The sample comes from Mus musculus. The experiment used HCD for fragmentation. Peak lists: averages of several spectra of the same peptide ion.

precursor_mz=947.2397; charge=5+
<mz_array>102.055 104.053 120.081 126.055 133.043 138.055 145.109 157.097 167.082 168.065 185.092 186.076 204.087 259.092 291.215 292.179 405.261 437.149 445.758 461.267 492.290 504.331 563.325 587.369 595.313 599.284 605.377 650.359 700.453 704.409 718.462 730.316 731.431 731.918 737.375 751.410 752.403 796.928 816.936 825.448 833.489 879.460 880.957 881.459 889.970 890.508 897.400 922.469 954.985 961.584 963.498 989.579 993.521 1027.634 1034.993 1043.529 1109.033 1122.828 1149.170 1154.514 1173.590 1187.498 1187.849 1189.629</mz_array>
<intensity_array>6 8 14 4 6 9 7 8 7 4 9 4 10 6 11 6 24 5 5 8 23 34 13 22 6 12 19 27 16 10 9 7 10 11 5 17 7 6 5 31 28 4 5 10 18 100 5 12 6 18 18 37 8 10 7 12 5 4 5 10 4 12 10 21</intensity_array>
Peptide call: [iTRAQ4plex]-FIVTLDGVPS[Phospho]PPGYMSDQEEEMC[Carbamidomethyl]FEGMK[iTRAQ4plex]PVNQTSASNK[iTRAQ4plex]
Certainty: 0.80
Not ruled out: [iTRAQ4plex]-FIVTLDGVPSPPGYMS[Phospho]DQEEEMC[Carbamidomethyl]FEGMK[iTRAQ4plex]PVNQTSASNK[iTRAQ4plex] - 0.15
Protein's organism: Mus musculus
What each peak is, taking the likeliest candidate: 102.055: Imm-E; 104.053: Imm-M; 120.081: Imm-F; 133.043: Imm-C(cam); 145.109: intact tag; 157.097: internal GV; 259.092: internal EE; 291.215: y1; 292.179: b1; 405.261: b2; 437.149: internal C[Carbamidomethyl]FE; 461.267: internal GMK[iTRAQ4plex]; 492.290: y3; 504.331: b3; 563.325: y4; 587.369: b4-H2O; 595.313: y10²⁺; 605.377: b4; 650.359: y5; 700.453: b5-H2O; 718.462: b5; 751.410: y6; 752.403: y6 13C; 796.928: y12²⁺; 816.936: y13-NH3²⁺; 825.448: y13²⁺; 833.489: b6; 879.460: y7; 880.957: y14-H2O²⁺; 881.459: y14-NH3²⁺; 889.970: y14²⁺; 890.508: b7; 954.985: y15-NH3²⁺; 961.584: a8; 963.498: y15²⁺; 989.579: b8; 993.521: y8; 1034.993: y16-NH3²⁺; 1043.529: y16²⁺; 1109.033: y17²⁺; 1189.629: y10